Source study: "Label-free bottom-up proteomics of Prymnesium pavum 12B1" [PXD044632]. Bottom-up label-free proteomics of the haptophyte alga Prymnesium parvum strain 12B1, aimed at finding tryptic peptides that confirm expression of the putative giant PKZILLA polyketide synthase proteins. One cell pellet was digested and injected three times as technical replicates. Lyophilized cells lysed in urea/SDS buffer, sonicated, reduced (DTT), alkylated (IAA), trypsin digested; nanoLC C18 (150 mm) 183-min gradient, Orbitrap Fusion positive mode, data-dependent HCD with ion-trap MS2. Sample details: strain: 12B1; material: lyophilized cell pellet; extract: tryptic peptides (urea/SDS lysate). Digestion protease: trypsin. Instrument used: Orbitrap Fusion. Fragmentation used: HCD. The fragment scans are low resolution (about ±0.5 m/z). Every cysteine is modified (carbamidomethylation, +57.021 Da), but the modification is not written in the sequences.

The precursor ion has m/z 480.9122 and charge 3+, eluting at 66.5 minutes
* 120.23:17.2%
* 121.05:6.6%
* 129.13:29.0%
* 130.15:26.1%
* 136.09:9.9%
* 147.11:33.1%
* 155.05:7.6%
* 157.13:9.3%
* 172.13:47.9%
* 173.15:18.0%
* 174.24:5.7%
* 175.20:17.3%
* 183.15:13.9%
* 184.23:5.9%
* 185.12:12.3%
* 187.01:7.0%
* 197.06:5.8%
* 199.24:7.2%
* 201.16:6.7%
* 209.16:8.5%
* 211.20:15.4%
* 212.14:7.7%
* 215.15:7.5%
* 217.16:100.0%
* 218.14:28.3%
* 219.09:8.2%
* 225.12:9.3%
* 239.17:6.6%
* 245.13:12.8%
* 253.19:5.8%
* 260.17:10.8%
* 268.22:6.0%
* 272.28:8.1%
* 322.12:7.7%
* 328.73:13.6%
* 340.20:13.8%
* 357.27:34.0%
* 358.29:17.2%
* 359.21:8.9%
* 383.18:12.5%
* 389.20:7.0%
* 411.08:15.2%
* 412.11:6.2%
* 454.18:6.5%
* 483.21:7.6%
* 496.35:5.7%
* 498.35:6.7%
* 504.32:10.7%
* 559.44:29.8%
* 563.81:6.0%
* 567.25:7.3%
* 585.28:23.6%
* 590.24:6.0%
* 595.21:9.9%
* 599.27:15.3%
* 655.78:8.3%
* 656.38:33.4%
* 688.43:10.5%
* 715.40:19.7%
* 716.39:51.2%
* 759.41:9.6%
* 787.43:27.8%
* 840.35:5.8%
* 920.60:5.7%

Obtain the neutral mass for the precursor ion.
1439.715 Da, calculated as (m/z − 1.00728) × 3.

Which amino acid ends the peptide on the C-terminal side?
Lysine, K.

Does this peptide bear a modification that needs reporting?
No, there is none to report.

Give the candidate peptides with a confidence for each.
MLASDHAPNFPLK
Reliability: near certain, 99%

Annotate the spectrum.
imm F: 120.23
y1-H2O+: 129.13
y1+: 147.11
a2+: 217.16
b2+: 245.13
y2+: 260.17
y3-NH3+: 340.20
y3+: 357.27
y4+: 504.32
y11++: 599.27
y12++: 655.78
y6+: 715.40